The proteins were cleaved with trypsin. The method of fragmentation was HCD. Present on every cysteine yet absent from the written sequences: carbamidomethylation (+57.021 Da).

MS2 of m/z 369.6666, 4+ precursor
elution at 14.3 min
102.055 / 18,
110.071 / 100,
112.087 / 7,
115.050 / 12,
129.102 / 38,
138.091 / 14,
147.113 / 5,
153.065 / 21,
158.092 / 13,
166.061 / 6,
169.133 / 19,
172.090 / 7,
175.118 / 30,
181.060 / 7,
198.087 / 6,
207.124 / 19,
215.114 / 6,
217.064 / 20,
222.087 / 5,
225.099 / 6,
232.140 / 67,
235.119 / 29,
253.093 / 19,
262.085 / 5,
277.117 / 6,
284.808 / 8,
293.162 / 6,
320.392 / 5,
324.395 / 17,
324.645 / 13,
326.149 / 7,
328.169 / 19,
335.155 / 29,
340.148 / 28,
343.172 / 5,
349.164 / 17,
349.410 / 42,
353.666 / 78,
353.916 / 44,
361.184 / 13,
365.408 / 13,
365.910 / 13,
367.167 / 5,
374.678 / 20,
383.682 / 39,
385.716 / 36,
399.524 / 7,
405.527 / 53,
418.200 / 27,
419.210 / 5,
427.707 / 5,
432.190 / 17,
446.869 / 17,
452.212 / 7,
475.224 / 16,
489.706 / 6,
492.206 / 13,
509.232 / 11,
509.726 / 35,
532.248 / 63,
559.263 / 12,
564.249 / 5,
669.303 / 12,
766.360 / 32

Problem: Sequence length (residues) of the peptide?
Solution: It contains 14 residues.

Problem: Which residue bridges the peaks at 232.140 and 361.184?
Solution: Subtraction gives 129.044, which matches the residue mass of glutamate (E) (129.043).

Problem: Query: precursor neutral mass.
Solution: 1474.637 Da, calculated as (m/z − 1.00728) × 4.

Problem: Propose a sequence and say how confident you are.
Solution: M(ox)NPVDHPHGGGEGR (prob. 0.95)

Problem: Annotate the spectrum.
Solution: 102.055 = imm E, 110.071 = imm H, 112.087 = imm R-NH3, 115.050 = internal GG, 158.092 = y1-NH3, 172.090 = y3-H2O++, 175.118 = y1, 198.087 = b2-CH4SO, 207.124 = internal HP-CO, 215.114 = y2-NH3, 225.099 = internal DH-CO, 232.140 = y2, 235.119 = internal HP, 253.093 = internal DH, 262.085 = b2, 326.149 = y7-H2O++, 335.155 = y7++, 340.148 = y10+++, 343.172 = y3-H2O, 349.164 = internal PHGG, 353.666 = prec-CH4SO++++, 353.916 = prec-CH4SO++++ isotope, 361.184 = y3, 365.408 = prec-NH3++++, 374.678 = y8-H2O++, 383.682 = y8++, 405.527 = y12+++, 418.200 = y4, 452.212 = y9++, 475.224 = y5, 492.206 = b9-H2O++, 509.232 = b5-CH4SO, 509.726 = y10++, 532.248 = y6, 559.263 = y11++, 669.303 = y7, 766.360 = y8

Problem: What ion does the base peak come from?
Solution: At m/z 110.071 the ion is imm H, which denotes the immonium ion of histidine.

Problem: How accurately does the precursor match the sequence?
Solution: The m/z calculates to 369.6666, so the error is +0.1 ppm.